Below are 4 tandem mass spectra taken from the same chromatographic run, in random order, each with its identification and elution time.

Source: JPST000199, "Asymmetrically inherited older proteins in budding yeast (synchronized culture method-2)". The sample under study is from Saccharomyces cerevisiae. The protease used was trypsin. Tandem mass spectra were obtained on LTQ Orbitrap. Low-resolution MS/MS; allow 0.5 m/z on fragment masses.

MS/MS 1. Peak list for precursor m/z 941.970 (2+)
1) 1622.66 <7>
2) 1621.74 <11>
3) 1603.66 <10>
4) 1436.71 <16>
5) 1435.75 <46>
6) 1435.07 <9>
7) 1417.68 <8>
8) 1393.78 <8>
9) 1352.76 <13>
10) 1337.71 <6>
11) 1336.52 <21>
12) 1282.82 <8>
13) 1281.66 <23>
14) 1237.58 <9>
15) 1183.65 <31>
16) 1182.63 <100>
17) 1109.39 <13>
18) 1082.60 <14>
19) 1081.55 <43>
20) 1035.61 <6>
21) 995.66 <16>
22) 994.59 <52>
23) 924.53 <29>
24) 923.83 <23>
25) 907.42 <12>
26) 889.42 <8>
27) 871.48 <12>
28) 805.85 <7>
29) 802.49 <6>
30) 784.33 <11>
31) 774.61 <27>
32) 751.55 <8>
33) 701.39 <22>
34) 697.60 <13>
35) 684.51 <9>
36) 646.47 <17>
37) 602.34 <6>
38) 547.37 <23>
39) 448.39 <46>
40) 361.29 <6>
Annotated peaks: y(3) at 361.29, y(4) at 448.39, y(5) at 547.37, b(5) at 602.34, y(6) at 646.47, b(6) at 701.39, y(7) at 774.61, b(7)-18 at 784.33, b(7) at 802.49, y(15)^2 at 805.85, b(8)-18 at 871.48, b(8) at 889.42, y(9) at 994.59, y(9) iso1 at 995.66, y(10) at 1081.55, y(10) iso1 at 1082.60, b(10) at 1109.39, y(11) at 1182.63, y(11) iso1 at 1183.65, b(11) at 1237.58, y(12) at 1281.66, y(12) iso1 at 1282.82, b(12) at 1336.52, b(12) iso1 at 1337.71, y(13) at 1352.76, b(13)-18 at 1417.68, b(13) at 1435.75, b(13) iso1 at 1436.71, b(15) at 1621.74, b(15) iso1 at 1622.66
Suggested sequence: IC(cam)QEAVTSGYQVVSVSR
Assignment confidence: 99%
RT (min): 67.8

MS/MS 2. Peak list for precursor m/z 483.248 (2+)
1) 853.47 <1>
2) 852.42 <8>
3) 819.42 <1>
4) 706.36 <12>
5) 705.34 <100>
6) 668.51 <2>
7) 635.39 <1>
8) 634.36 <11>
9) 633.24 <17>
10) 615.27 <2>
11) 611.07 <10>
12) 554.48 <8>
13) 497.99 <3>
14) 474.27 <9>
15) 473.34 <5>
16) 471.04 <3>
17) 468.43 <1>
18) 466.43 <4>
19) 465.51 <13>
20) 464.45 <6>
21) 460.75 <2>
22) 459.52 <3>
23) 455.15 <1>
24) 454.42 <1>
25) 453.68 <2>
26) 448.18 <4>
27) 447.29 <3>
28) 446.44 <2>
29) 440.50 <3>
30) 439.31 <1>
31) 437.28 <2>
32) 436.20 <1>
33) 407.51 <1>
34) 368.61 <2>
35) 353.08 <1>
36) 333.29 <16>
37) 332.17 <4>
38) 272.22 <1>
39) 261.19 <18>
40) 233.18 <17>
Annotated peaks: a(2) at 233.18, b(2) at 261.19, b(3) at 332.17, y(2) at 333.29, y(3) at 448.18, parent-18^2 at 474.27, b(5) at 633.24, y(5) at 705.34, y(5) iso1 at 706.36, b(6) at 819.42, y(6) at 852.42, y(6) iso1 at 853.47
Suggested sequence: IFAWDWK
Assignment confidence: 99%
RT (min): 89.4

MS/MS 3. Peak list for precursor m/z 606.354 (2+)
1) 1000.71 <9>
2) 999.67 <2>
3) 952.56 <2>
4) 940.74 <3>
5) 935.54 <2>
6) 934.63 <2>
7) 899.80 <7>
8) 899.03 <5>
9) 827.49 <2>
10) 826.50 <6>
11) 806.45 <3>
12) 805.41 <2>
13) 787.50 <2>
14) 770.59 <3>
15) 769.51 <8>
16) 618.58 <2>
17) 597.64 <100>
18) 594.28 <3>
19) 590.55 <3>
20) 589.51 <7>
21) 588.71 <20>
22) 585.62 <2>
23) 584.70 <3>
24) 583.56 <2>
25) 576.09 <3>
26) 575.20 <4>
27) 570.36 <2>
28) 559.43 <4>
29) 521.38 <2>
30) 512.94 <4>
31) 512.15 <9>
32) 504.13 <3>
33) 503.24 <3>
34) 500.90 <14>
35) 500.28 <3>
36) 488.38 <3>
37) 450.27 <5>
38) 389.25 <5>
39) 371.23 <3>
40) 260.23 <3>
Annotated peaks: y(2) at 260.23, y(3)-18 at 371.23, y(3) at 389.25, y(4) at 488.38, y(10)^2 at 521.38, y(5) at 559.43, parent-18^2 at 597.64, y(7) at 769.51, y(7) iso1 at 770.59, b(9)-18 at 805.41, b(9)-17 at 806.45, y(8) at 826.50, y(8) iso1 at 827.49, b(10) at 952.56
Suggested sequence: IGTNGPIAVEIK
Assignment confidence: 99%
RT (min): 67.0

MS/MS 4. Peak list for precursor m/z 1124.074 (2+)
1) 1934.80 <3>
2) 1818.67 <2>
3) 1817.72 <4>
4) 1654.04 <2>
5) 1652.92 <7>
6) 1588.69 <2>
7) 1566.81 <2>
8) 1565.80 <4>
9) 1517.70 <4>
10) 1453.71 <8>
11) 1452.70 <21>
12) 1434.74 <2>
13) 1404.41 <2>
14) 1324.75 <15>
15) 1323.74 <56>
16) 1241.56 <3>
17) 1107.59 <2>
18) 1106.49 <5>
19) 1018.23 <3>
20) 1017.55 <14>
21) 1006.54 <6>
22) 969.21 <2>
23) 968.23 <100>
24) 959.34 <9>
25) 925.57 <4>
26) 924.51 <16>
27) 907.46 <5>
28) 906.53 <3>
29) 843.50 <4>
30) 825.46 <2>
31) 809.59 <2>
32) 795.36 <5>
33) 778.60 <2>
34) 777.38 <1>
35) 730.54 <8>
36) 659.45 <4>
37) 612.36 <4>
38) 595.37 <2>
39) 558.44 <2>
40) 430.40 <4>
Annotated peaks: y(4) at 430.40, y(5) at 558.44, b(6) at 595.37, y(6) at 659.45, y(7) at 730.54, b(8)-18 at 777.38, b(8) at 795.36, y(8)-18 at 825.46, y(8) at 843.50, b(9)-18 at 906.53, b(9)-17 at 907.46, b(9) at 924.51, b(9) iso1 at 925.57, y(18)-18^2 at 959.34, y(18)^2 at 968.23, y(9) at 1006.54, y(19)^2 at 1017.55, b(12) at 1241.56, y(12) at 1323.74, y(12) iso1 at 1324.75, y(13)-18 at 1434.74, y(13) at 1452.70, y(13) iso1 at 1453.71, b(14) at 1517.70, y(14) at 1565.80, y(14) iso1 at 1566.81, b(15) at 1588.69, y(15) at 1652.92, y(15) iso1 at 1654.04, b(17) at 1817.72, b(17) iso1 at 1818.67, y(18) at 1934.80
Suggested sequence: VNVPGQSIEPGYYIATQGPTR
Assignment confidence: 99%
RT (min): 79.6